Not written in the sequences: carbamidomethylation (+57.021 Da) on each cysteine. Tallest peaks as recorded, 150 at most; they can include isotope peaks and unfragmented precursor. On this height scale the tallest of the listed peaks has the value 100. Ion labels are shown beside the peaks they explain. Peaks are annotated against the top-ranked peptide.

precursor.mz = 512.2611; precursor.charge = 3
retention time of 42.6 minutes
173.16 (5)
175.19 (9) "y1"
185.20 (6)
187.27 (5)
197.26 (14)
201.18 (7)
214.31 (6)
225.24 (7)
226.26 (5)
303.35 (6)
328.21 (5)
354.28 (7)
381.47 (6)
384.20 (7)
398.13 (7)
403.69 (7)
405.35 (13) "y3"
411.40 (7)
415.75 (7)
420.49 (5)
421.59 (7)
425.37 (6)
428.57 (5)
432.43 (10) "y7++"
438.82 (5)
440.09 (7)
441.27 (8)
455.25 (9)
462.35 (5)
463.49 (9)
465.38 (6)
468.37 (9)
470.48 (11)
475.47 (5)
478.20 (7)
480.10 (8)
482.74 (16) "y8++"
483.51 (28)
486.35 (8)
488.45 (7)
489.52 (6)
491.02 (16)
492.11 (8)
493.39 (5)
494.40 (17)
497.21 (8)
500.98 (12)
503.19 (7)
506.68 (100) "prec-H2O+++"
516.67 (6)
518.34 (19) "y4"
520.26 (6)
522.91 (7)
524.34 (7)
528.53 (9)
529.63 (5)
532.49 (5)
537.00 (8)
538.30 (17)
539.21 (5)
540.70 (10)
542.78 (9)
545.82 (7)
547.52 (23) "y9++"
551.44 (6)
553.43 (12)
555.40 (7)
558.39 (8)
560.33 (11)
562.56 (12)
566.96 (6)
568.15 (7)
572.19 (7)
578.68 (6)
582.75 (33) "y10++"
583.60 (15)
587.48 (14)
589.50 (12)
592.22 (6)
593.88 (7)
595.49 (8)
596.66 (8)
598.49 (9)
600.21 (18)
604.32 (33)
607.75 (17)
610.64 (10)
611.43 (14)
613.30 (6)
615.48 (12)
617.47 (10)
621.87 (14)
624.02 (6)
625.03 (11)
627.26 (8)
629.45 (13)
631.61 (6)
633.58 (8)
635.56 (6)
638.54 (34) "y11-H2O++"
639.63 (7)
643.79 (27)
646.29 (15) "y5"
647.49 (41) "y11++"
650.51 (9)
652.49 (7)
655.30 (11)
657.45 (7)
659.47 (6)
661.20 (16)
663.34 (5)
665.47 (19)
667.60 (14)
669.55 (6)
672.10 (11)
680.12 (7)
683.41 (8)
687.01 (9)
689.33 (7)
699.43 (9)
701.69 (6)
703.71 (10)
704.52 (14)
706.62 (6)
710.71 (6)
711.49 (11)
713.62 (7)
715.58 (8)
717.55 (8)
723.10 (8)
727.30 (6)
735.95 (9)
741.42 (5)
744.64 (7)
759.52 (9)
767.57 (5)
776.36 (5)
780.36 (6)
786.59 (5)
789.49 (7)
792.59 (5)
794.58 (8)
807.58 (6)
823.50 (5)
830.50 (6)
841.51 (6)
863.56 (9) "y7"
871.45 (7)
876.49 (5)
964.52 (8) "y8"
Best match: QLEAETGCKIMVR, confident
PTMs: only the fixed ones; Molecular formula: C63H111N19O21S2; Calculated mass: 1533.7643 Da; Bonds covered: 9 of 12; Protein's organism: Pogona vitticeps; Precursor neutral mass: 1533.761 Da

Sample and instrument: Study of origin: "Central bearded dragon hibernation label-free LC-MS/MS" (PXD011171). The sample is from Pogona vitticeps. Digested with trypsin. Instrument = Orbitrap Fusion Lumos. Low-resolution MS/MS; allow 0.5 m/z on fragment masses.